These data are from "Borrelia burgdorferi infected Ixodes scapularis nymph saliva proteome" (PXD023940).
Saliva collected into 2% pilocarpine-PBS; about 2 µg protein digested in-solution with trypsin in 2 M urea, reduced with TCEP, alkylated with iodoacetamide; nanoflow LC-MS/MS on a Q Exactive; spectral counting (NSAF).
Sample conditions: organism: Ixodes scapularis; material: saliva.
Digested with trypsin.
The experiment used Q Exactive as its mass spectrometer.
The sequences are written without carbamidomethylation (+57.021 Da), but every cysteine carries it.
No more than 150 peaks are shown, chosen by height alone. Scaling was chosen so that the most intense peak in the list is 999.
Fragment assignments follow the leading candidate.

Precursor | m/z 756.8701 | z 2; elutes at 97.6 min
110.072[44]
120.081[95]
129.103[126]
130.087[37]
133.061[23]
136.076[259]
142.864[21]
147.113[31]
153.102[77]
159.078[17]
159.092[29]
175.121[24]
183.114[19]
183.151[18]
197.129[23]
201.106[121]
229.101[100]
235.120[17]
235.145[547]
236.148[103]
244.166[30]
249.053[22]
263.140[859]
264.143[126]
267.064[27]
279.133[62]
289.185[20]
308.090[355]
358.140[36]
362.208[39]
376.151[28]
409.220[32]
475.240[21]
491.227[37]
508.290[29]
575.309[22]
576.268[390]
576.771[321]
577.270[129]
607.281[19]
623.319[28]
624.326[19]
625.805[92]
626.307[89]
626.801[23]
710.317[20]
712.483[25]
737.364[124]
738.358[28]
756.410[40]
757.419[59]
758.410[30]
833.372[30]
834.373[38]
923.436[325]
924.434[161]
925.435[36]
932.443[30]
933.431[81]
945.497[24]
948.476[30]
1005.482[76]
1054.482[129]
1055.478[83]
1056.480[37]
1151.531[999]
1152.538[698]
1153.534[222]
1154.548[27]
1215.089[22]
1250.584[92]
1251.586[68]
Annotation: 409.220 [y3 +SRF]; 508.290 [y4 +V]; 623.319 [y5 +D]; 737.364 [y6 +N]; 923.436 [y7 +W]; 1054.482 [y8 +M]; 1151.531 [y9 +P]; 576.268 [y9²⁺]; 625.805 [y10²⁺ +V]; 263.140 [b2 +YV]; 362.208 [b3 +V]; 235.145 [a2]; 197.129 [int. VP]; 201.106 [int. PM-CO]; 229.101 [int. PM]; 120.081 [immonium F]; 136.076 [immonium Y]; 159.092 [immonium W]; 236.148 [a2 isotope]; 264.143 [b2 isotope]; 576.771 [y9²⁺ isotope]; 577.270 [y9²⁺ 2nd isotope]; 624.326 [y5 isotope]; 626.307 [y10²⁺ isotope]; 924.434 [y7 isotope]; 925.435 [y7 2nd isotope]; 1055.478 [y8 isotope]; 1056.480 [y8 2nd isotope]; 1152.538 [y9 isotope]; 1153.534 [y9 2nd isotope]
Top candidate: YVVPMWNDVSRF, firm
Elemental formula: C71H101N17O18S | Monoisotopic mass: 1511.7231 Da | Intensity explained: 77% | Cleavages seen: 8 of 11 | Termini: one end was not made by the enzyme